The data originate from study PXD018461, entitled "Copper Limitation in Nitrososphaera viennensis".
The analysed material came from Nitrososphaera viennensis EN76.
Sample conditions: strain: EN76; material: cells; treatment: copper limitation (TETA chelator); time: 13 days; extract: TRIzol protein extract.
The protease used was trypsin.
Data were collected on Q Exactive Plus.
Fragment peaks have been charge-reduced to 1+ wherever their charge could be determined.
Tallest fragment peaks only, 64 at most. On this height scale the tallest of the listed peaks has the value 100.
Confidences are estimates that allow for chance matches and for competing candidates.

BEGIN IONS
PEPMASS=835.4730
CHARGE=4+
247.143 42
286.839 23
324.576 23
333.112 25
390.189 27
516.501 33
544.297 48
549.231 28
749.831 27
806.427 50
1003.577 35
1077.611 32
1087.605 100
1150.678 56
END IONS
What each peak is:
m/z 806.427: y_7
m/z 1087.605: y_10
m/z 544.297: y_10++
m/z 247.143: b_2
m/z 1150.678: b_11
What it could be:
1. FVALADHLGLLIATVYREGLVPLATKEETAK 60%
Precursor neutral mass: 3337.863 Da